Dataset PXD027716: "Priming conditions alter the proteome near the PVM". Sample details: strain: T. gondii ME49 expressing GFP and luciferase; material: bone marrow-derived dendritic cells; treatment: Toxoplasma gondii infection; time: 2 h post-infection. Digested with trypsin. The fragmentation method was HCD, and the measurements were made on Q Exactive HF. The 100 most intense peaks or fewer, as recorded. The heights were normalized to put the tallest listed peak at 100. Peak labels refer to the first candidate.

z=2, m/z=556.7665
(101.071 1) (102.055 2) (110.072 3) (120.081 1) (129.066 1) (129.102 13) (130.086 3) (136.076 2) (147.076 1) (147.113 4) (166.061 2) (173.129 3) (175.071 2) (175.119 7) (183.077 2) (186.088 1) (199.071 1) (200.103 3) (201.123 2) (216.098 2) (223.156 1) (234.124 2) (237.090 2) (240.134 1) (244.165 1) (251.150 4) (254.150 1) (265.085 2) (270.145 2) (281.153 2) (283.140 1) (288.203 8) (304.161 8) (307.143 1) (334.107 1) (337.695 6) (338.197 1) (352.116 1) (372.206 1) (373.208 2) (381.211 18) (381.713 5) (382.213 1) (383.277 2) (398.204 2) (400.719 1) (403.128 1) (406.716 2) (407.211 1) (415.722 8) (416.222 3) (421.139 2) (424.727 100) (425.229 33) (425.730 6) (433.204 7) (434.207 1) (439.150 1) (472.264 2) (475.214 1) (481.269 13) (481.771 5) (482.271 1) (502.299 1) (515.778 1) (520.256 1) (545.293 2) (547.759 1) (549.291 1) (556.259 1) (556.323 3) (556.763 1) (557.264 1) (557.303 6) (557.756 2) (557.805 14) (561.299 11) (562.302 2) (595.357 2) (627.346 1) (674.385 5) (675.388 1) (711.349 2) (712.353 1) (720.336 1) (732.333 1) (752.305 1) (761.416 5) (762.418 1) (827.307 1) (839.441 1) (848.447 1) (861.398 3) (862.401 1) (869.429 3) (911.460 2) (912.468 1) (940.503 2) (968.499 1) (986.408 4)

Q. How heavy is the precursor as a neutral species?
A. 1111.518 Da, calculated as (m/z − 1.00728) × 2.

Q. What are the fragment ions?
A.
102.055 → imm. E
147.076 → internal SS-28
173.129 → internal LS-28
175.071 → internal SS
175.119 → y1
201.123 → internal LS
237.090 → a2
265.085 → b2
281.153 → y4^2
304.161 → y2
334.107 → b3-18
337.695 → y5^2
338.197 → y5^2+i
352.116 → b3
372.206 → y6-18^2
381.211 → y6^2
381.713 → y6^2+i
382.213 → y6^2+2i
415.722 → y7-18^2
416.222 → y7-18^2+i
421.139 → b4-18
424.727 → y7^2
425.229 → y7^2+i
425.730 → y7^2+2i
433.204 → y3
434.207 → y3+i
439.150 → b4
472.264 → y8-18^2
481.269 → y8^2
481.771 → y8^2+i
482.271 → y8^2+2i
547.759 → p-18^2
556.763 → p^2
557.264 → p^2+i
561.299 → y4
562.302 → y4+i
674.385 → y5
675.388 → y5+i
761.416 → y6
762.418 → y6+i
848.447 → y7

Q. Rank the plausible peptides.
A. C[Trioxidation]LSSLKEER [0.90]

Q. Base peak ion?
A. The ion y7^2 gives the peak at m/z 424.727; it corresponds to the last 7 residues (SSLKEER), charge 2+.

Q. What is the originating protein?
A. 6-phosphogluconate dehydrogenase, decarboxylating (Pgd, Q9DCD0), residues 289 to 297.

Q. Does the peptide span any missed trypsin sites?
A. 1 skipped, after K6.

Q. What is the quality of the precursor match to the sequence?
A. The calculated value is m/z 556.7662, and the resulting error is +0.5 ppm.